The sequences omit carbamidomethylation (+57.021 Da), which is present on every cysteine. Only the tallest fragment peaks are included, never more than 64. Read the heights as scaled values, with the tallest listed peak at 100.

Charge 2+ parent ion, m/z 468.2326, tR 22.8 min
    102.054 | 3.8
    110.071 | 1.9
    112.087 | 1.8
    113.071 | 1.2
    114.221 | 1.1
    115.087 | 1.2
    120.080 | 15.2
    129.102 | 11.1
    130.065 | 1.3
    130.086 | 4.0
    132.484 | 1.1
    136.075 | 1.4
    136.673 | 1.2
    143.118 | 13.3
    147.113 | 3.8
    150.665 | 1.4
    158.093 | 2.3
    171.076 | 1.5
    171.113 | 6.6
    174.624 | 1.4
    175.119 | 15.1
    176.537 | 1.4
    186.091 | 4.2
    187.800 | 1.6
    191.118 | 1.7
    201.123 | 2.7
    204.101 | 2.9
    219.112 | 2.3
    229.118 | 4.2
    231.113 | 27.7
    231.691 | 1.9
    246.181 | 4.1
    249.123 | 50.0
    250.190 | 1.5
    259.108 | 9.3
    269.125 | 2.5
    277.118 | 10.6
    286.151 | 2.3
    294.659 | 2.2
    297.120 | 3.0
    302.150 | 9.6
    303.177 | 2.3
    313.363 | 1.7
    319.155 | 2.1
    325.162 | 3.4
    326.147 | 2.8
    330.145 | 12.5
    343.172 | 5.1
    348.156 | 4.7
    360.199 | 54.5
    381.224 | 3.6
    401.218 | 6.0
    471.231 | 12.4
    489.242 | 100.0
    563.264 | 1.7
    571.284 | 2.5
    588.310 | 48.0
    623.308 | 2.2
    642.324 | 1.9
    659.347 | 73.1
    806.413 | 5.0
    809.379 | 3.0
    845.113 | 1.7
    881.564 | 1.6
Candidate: EFAVEGQR
Chance of being right: 0.99
Modifications: none
Mass error: -0.2 ppm
Intensity explained: 79%
Bonds covered: 7 of 7
Taxon: Flavobacterium johnsoniae
Stretches of unproven order: none
Annotation:
    102.054 | 3.8 [a1]
    110.071 | 1.9 [?]
    112.087 | 1.8 [immonium R-NH3]
    113.071 | 1.2 [?]
    114.221 | 1.1 [?]
    115.087 | 1.2 [?]
    120.080 | 15.2 [immonium F]
    129.102 | 11.1 [?]
    130.065 | 1.3 [?]
    130.086 | 4.0 [?]
    132.484 | 1.1 [?]
    136.075 | 1.4 [?]
    136.673 | 1.2 [?]
    143.118 | 13.3 [internal-AV-CO]
    147.113 | 3.8 [?]
    150.665 | 1.4 [?]
    158.093 | 2.3 [y1-NH3]
    171.076 | 1.5 [?]
    171.113 | 6.6 [internal-AV]
    174.624 | 1.4 [?]
    175.119 | 15.1 [y1]
    176.537 | 1.4 [?]
    186.091 | 4.2 [?]
    187.800 | 1.6 [?]
    191.118 | 1.7 [internal-FA-CO]
    201.123 | 2.7 [internal-VE-CO]
    204.101 | 2.9 [?]
    219.112 | 2.3 [internal-FA]
    229.118 | 4.2 [internal-VE]
    231.113 | 27.7 [?]
    231.691 | 1.9 [?]
    246.181 | 4.1 [?]
    249.123 | 50.0 [a2]
    250.190 | 1.5 [?]
    259.108 | 9.3 [b2-H2O]
    269.125 | 2.5 [?]
    277.118 | 10.6 [b2]
    286.151 | 2.3 [y2-NH3]
    294.659 | 2.2 [y5(2+)]
    297.120 | 3.0 [?]
    302.150 | 9.6 [?]
    303.177 | 2.3 [y2]
    313.363 | 1.7 [?]
    319.155 | 2.1 [?]
    325.162 | 3.4 [?]
    326.147 | 2.8 [?]
    330.145 | 12.5 [b3-H2O]
    343.172 | 5.1 [y3-NH3]
    348.156 | 4.7 [b3]
    360.199 | 54.5 [y3]
    381.224 | 3.6 [?]
    401.218 | 6.0 [?]
    471.231 | 12.4 [y4-H2O]
    489.242 | 100.0 [y4]
    563.264 | 1.7 [?]
    571.284 | 2.5 [y5-NH3]
    588.310 | 48.0 [y5]
    623.308 | 2.2 [?]
    642.324 | 1.9 [y6-NH3]
    659.347 | 73.1 [y6]
    806.413 | 5.0 [y7]
    809.379 | 3.0 [?]
    845.113 | 1.7 [?]
    881.564 | 1.6 [?]

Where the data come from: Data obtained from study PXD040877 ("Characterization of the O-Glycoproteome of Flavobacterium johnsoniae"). This sample is of Flavobacterium johnsoniae UW101 origin. Recorded for this sample: strain: UW101; extract: SDS-PAGE gel bands, trypsin digest. Peptides were generated by digestion with trypsin. The instrument was Orbitrap Fusion Lumos.